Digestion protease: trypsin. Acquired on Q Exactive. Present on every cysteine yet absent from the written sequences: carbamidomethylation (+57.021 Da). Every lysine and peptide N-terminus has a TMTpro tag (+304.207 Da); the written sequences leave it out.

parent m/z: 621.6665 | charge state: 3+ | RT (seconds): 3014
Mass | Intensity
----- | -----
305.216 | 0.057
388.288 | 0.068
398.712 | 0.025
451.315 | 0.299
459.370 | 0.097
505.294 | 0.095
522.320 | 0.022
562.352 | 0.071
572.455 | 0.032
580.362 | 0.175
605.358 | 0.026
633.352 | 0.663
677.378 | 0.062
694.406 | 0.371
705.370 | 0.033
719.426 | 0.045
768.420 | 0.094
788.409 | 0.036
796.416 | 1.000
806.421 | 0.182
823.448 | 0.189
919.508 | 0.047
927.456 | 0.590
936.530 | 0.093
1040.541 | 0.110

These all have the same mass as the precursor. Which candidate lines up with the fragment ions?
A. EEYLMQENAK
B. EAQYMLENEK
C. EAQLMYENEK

Candidate B.

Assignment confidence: 0.99
Assigned peaks: 796.416 -> b4; 633.352 -> b3; 927.456 -> b5; 694.406 -> y3; 451.315 -> y1; 823.448 -> y4; 806.421 -> y4-NH3; 580.362 -> y2; 1040.541 -> b6; 505.294 -> b2; 768.420 -> a4; 936.530 -> y5; 562.352 -> y2-H2O; 677.378 -> y3-NH3; 305.216 -> intact tag; 919.508 -> y5-NH3; 605.358 -> a3